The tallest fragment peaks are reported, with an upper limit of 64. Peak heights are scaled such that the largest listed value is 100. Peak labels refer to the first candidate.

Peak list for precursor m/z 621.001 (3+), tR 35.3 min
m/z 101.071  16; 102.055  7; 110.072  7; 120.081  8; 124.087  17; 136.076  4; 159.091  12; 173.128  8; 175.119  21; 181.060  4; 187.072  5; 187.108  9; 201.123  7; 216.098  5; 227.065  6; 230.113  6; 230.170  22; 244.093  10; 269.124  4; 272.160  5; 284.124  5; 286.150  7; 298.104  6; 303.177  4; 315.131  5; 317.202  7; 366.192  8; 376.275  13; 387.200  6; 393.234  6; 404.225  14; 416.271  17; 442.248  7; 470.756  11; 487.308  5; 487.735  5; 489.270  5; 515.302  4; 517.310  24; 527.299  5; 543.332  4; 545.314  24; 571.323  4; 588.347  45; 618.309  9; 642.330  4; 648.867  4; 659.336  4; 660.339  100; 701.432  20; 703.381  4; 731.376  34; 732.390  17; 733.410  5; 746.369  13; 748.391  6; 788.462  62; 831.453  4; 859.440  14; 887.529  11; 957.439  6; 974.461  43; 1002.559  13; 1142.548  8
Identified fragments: 175.12 [y1]; 303.18 [y2]; 404.23 [y3]; 517.31 [y4]; 588.35 [y5]; 701.43 [y6]; 788.46 [y7]; 887.53 [y8]; 1002.56 [y9]; 317.20 [b1]; 416.27 [b2]; 545.31 [b3]; 660.34 [b4]; 731.38 [b5]; 859.44 [b6]; 974.46 [b7]; 286.15 [y2-NH3]; 387.20 [y3-NH3]; 571.32 [y5-NH3]; 527.30 [b3-H2O]; 642.33 [b4-H2O]; 957.44 [b7-NH3]; 1142.55 [b9-H2O]; 703.38 [a5]; 173.13 [internal SL-CO]; 187.07 [internal DA]; 187.11 [internal VS]; 201.12 [internal SL]; 216.10 [internal QD-CO]; 230.11 [internal TQ]; 244.09 [internal QD]; 272.16 [internal SLA]; 315.13 [internal DAQ]; 101.07 [Imm-Q]; 102.06 [Imm-E]; 230.17 [cleaved tag]
Candidate sequences: {"[+229.1629]-SVEDAQDVSLALTQR": "high, 99%"}
Modified residues: a TMT 6/10/11-plex tag on the N-terminus | Formula: C75[13C]4H134N21[15N]O29 | Share of listed intensity explained: 75% | Backbone bonds with an ion: 14 of 14 | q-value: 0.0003 | Species: Homo sapiens

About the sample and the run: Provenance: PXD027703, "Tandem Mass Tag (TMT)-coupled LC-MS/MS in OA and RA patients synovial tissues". The analysed material came from Homo sapiens. Experimental condition: run type: fraction series; material: synovial tissue; mixed groups: rheumatoid arthritis pools and osteoarthritis pools; extract: high pH reversed-phase peptide fraction. Digestion was done with trypsin. The instrument in this experiment was Q Exactive; ions were fragmented by HCD.